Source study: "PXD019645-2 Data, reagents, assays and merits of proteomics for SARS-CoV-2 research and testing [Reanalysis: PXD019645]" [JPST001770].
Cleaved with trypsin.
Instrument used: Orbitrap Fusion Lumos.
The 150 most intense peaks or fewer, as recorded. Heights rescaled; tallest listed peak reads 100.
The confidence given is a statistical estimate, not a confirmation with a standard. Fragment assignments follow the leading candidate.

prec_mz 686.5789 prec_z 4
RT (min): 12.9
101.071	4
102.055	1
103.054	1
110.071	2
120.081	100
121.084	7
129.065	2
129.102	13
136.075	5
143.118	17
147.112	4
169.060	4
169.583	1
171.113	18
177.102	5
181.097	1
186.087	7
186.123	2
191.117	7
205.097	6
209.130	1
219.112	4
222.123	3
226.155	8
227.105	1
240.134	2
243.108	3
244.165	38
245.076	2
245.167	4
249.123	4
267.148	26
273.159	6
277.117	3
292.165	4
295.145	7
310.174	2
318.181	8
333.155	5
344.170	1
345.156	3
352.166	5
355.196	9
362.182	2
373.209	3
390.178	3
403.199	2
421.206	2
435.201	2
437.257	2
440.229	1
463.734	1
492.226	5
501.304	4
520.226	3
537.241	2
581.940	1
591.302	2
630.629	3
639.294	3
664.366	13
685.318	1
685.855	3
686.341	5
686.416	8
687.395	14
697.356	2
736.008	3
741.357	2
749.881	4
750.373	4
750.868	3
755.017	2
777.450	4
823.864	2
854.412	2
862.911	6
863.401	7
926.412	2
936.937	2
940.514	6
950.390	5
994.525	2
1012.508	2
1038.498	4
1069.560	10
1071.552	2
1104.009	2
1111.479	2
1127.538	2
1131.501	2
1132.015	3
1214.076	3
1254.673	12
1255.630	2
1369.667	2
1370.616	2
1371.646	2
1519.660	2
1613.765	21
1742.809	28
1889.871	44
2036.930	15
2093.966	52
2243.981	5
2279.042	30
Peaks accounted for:
147.112,y1
244.165,y2
373.209,y3
501.304,y4
664.366,y5
222.123,y5+++
777.450,y6
940.514,y7
1069.560,y8
1254.673,y10
749.881,y12++
1613.765,y13
1742.809,y14
1889.871,y15
630.629,y15+++
2036.930,y16
2093.966,y17
2279.042,y19
171.113,b2
318.181,b3
854.412,b8
129.102,y1-H2O
226.155,y2-H2O
355.196,y3-H2O
862.911,y14-H2O++
863.401,y14-NH3++
936.937,y15-NH3++
1131.501,y19-NH3++
143.118,a2
177.102,internal FG-CO
186.087,internal GQ
186.123,internal GK
191.117,internal AF-CO
205.097,internal FG
219.112,internal AF
227.105,internal EP
243.108,internal GQG
245.076,internal ED
249.123,internal FE-CO
267.148,internal FF-CO
277.117,internal FE
292.165,internal YK
295.145,internal FF
333.155,internal FGQ
352.166,internal FFG
390.178,internal FGQG
403.199,internal KEY-H2O
421.206,internal KEY
101.071,Imm-Q
102.055,Imm-E
120.081,Imm-F
136.075,Imm-Y
121.084,Imm-F iso1
245.167,y2 iso1
Proposed sequence: VAFFGQGFFEDEDGKEYIYKEPK (confidence 99%)
Mods: none | Formula: C130H179N27O39 | Theoretical neutral mass: 2742.2853 Da | Matched intensity: 81% | Bonds covered: 18 of 22 | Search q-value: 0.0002 | Neutral mass: 2742.286 Da | Order not fixed by the main ion series: V1-A2, G5-Q6, E12-D13, G14-K15